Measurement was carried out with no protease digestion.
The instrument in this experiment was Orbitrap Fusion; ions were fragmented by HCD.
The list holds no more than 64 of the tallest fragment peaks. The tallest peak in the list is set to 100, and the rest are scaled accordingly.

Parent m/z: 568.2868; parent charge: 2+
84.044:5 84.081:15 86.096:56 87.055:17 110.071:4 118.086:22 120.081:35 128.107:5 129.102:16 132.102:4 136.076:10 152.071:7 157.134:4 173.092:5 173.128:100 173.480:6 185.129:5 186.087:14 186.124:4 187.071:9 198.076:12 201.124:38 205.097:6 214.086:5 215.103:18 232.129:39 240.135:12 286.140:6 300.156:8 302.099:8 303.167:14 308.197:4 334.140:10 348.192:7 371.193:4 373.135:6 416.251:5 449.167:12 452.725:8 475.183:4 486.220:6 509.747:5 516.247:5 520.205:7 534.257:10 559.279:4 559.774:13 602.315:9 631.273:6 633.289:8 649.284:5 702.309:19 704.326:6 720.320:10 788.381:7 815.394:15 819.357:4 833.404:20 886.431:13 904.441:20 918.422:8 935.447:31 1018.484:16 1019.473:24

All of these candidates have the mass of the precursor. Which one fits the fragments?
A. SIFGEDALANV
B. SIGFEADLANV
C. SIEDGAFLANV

A fits best. Matched b and y ions per candidate: 15 for A, 12 for B and 10 for C.

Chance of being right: 99%
Fragment assignments: 118.086 (y1), 232.129 (y2), 303.167 (y3), 416.251 (y4), 602.315 (y6), 788.381 (y8), 935.447 (y9), 201.124 (b2), 348.192 (b3), 534.257 (b5), 649.284 (b6), 720.320 (b7), 833.404 (b8), 904.441 (b9), 1018.484 (b10), 215.103 (y2-NH3), 286.140 (y3-NH3), 918.422 (y9-NH3), 516.247 (b5-H2O), 631.273 (b6-H2O), 702.309 (b7-H2O), 815.394 (b8-H2O), 886.431 (b9-H2O), 173.128 (a2), 559.279 (precursor-H2O^2), 559.774 (precursor-NH3^2), 157.134 (internal AL-CO), 185.129 (internal AL), 186.087 (internal AN), 187.071 (internal GE), 205.097 (internal FG), 300.156 (internal DAL), 302.099 (internal GED), 334.140 (internal FGE), 371.193 (internal DALA), 373.135 (internal GEDA), 449.167 (internal FGED), 84.044 (imm(E-H2O)), 86.096 (imm(L/I)), 87.055 (imm(N)), 120.081 (imm(F))